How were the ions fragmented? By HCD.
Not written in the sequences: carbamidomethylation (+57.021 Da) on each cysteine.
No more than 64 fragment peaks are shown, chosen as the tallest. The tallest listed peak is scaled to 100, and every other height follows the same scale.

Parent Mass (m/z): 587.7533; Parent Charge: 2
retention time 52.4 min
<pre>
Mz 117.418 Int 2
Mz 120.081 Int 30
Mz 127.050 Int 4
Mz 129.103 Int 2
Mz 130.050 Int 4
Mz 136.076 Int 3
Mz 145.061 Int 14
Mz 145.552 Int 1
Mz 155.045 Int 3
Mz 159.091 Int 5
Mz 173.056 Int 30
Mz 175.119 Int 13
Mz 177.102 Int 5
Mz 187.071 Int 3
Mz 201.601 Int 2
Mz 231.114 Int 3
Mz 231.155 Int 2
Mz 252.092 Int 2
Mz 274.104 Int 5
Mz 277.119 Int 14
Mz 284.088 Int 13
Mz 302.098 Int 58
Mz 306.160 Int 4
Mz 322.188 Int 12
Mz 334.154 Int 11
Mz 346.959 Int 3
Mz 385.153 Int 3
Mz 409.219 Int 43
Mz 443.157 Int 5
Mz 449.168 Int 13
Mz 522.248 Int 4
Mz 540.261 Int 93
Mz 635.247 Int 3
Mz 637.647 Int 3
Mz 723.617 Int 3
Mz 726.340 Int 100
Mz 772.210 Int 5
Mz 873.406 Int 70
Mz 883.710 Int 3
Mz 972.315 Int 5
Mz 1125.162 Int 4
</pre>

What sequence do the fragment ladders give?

The precursor, m/z 587.7533 with charge state 2+, has neutral mass 1173.492 Da.

Reading the y ions from the C-terminus, with water plus a proton (19.018) as the start:
y1 175.119: +156.101 = R
y2 322.188: +147.069 = F
y3 409.219: +87.031 = S
y4 540.261: +131.042 = M
y5 726.340: +186.079 = W
y6 873.406: +147.066 = F
Step from the final y ion to the whole peptide (MH+): 301.09 = a gap (could be D + W, in either order)

b series, read from the N-terminus, starting from a proton (1.007):
b2 173.056: +172.049 = a gap (could be D + G, in either order)
b3 302.098: +129.042 = E
b4 449.168: +147.070 = F
b5 635.247: +186.079 = W

These steps get as far as [172.049 Da]EFWMSFR, leaving the gaps open.

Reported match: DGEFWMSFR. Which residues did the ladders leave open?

172.049 Da is DG, whose residues add up to 172.048.
Whole peptide: calculated 1173.491 Da, measured 1173.492.

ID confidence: 0.99
Peak identities:
726.340	y5
540.261	y4
873.406	y6
302.098	b3
409.219	y3
173.056	b2
120.081	immonium F
145.061	a2
277.119	EF internal
284.088	b3-H2O
449.168	b4
175.119	y1
322.188	y2
334.154	FW internal
274.104	a3
159.091	immonium W
306.160	FW-CO internal
522.248	y4-H2O
635.247	b5
187.071	GE internal
155.045	b2-H2O